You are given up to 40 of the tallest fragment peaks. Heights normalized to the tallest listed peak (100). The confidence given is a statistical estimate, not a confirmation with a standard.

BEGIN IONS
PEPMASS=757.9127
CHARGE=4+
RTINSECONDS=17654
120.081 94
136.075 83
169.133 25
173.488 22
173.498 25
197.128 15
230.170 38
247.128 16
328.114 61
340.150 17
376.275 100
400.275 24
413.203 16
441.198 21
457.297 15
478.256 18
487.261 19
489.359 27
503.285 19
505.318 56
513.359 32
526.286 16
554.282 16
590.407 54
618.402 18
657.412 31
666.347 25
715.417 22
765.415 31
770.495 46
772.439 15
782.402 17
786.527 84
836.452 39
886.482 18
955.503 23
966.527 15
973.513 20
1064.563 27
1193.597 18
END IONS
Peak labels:
y1 +K(+229.16): 376.275
y2 +I: 489.359
y3 +T: 590.407
y5 +PV: 786.527
b2 +(+229.16)-GI: 400.275
b3 +I: 513.359
b5 +SD: 715.417
b6 +G: 772.439
b7 +N: 886.482
b8 +S: 973.513
b10 +YG: 1193.597
b8-H2O: 955.503
internal VP-CO: 169.133
internal VP: 197.128
internal PDD: 328.114
internal PDDL: 441.198
internal PDDLL: 554.282
imm. F: 120.081
imm. Y: 136.075
whole tag: 230.170
Peptide call: (+229.16)-GIISDGNSYGVPDDLLYSFPVTIK(+229.16)
Estimated probability: 90%
Alternatives: n/a
Modified residues: a TMT 6/10/11-plex tag on the N-terminus and a TMT 6/10/11-plex tag on K24 | Molecular formula: C134[13C]8H220N28[15N]2O42 | Precursor mass error: +0.2 ppm | Bond coverage: 11 of 23 | Source protein: Malate dehydrogenase, cytoplasmic (MDH1, P11708) | Residues: 270-293 | Precursor neutral mass: 3027.622 Da

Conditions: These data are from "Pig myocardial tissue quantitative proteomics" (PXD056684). Source species: Sus scrofa domesticus. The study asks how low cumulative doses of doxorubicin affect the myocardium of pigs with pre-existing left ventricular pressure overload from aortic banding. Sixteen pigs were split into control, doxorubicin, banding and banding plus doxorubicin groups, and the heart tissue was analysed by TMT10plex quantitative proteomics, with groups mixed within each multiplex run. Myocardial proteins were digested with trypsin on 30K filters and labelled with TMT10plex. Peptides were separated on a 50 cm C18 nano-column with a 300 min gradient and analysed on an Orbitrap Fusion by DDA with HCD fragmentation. Recorded for this sample: strain: Large White; material: myocardial tissue. Cleaved with trypsin. The instrument was Orbitrap Fusion, and the fragmentation method was HCD.